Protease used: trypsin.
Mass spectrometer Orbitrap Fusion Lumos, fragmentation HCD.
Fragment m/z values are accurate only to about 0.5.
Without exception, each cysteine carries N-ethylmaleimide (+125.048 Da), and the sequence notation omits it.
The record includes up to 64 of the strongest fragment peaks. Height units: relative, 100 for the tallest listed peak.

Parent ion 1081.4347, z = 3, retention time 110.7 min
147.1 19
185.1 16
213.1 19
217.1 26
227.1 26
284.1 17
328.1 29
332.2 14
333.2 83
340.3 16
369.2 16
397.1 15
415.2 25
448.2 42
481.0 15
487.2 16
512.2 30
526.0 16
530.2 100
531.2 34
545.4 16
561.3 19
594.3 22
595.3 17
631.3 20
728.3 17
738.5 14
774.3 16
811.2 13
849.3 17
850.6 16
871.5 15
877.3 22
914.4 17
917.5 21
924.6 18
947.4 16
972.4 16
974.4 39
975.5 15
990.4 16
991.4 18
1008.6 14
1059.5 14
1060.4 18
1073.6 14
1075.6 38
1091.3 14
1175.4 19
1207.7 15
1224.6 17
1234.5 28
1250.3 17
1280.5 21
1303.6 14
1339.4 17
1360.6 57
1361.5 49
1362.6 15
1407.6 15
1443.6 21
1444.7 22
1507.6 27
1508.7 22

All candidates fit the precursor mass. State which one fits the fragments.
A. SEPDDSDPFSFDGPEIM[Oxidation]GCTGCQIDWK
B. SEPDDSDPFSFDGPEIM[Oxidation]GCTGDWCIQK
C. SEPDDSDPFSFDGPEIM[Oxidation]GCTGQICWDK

Final answer: A, SEPDDSDPFSFDGPEIM[Oxidation]GCTGCQIDWK. Matched b and y ions: 17 for A, 14 for B and 15 for C.

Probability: 99%
Fragment ions: 333.2: y2+, 1360.6: y10+, 1361.5: y10+ M+1, 448.2: y3+, 974.4: y7+, 1507.6: y11+, 217.1: b2+, 1508.7: y11+ M+1, 917.5: y6+, 631.3: b6+, 147.1: y1+, 561.3: y4+, 728.3: b7-H2O+, 1224.6: b11+, 990.4: b9+, 972.4: b9-H2O+, 1407.6: y23++, 975.5: y7+ M+1, 1303.6: y9+, 738.5: b14-H2O++